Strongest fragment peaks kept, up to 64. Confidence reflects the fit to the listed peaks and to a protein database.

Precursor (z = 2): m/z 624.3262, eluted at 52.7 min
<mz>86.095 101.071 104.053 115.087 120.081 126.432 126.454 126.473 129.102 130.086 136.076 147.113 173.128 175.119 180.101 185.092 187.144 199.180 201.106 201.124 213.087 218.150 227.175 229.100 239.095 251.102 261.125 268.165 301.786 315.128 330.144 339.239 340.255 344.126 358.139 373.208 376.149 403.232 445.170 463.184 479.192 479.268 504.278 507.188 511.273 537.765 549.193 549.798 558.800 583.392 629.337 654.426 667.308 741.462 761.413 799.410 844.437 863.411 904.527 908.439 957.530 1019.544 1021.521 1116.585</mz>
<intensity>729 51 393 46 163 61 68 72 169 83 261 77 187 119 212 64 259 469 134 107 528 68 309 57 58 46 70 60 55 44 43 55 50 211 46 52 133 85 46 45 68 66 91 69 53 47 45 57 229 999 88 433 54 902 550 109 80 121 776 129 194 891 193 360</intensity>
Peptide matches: {"MPDYSAPVVLR": "near certain"}
Chemical formula: C56H90N14O16S | Calculated mass: 1246.6380 Da | Intensity explained: 61% | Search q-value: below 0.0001 | Taxon: Sordaria macrospora | Precursor neutral mass: 1246.638 Da | Order not shown by the fragments: P7-L10
Peak annotations: immonium L/I = 86.095; immonium M = 104.053; immonium Y = 136.076; y1 = 175.119; int(PD-CO) = 185.092; a2 = 201.106; int(PD) = 213.087; b2 = 229.100; int(YS) = 251.102; int(APV) = 268.165; b3 = 344.126; int(PDY) = 376.149; a4 = 479.192; b4 = 507.188; y10-H2O²⁺ = 549.798; y10²⁺ = 558.800; y5 = 583.392; y6 = 654.426; y7 = 741.462; y8 = 904.527; y9 = 1019.544; y10 = 1116.585

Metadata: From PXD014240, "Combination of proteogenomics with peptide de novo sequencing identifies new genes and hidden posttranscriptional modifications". The sample originates from Sordaria macrospora. Sample details: strain: R19027 (wild type); genotype: wild type; genome: PRJNA391581; material: mycelium; time: 7 days; medium: BMM liquid medium; method: trypsin digestion, pH 8. The proteins were cleaved with trypsin.